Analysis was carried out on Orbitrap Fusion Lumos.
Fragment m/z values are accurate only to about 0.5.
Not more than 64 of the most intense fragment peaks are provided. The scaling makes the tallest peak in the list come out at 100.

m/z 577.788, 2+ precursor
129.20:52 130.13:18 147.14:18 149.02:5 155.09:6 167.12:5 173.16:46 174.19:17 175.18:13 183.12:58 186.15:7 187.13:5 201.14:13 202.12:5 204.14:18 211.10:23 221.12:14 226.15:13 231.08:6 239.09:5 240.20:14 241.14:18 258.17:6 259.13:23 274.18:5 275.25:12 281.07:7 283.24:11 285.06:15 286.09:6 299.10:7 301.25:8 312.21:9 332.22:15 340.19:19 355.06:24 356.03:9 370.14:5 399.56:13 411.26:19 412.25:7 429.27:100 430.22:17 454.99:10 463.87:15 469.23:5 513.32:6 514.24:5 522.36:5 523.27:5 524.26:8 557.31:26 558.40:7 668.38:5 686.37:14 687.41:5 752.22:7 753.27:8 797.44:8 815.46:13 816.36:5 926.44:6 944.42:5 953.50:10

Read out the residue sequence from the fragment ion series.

Charge 2+ and m/z 577.788 put the neutral mass of the precursor at 1153.561 Da.

y-ion series, C-terminus onward, starting at 19.018 (water plus a proton):
y1 147.14: +128.12 = K/Q
y2 204.14: +57.00 = G
y3 275.25: +71.11 = A
y4 332.22: +56.97 = G
y5 429.27: +97.05 = P
y6 557.31: +128.04 = K/Q
y7 686.37: +129.06 = E
y8 815.46: +129.09 = E
y9 944.42: +128.96 = E
Last y ion to whole peptide (MH+): 210.15 = possibly L/I + P (order not shown)

b series | from N-terminus | start H+ (1.007):
b2 211.10: +210.09 = possibly L/I + P (order not shown)
b3 340.19: +129.09 = E
b4 469.23: +129.04 = E

Reading, N- to C-terminus: <210.09>EEE(K/Q)PGAG(K/Q) (unresolved stretches are given as masses).

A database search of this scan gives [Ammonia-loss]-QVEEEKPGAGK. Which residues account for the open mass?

The gap of 210.09 is [Ammonia-loss]-QV, calculated 210.100.
Peptide mass: 1153.562 Da (calculated).

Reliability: near certain, 99%
Matched peaks: 129.20 = y1-H2O; 147.14 = y1; 183.12 = a2; 186.15 = y2-H2O; 204.14 = y2; 211.10 = b2; 258.17 = y3-NH3; 275.25 = y3; 312.21 = a3; 332.22 = y4; 340.19 = b3; 411.26 = y5-H2O; 429.27 = y5; 430.22 = y5 isotope; 463.87 = y9-H2O++; 469.23 = b4; 522.36 = y10++; 557.31 = y6; 558.40 = y6 isotope; 668.38 = y7-H2O; 686.37 = y7; 687.41 = y7 isotope; 797.44 = y8-H2O; 815.46 = y8; 816.36 = y8 isotope; 926.44 = y9-H2O; 944.42 = y9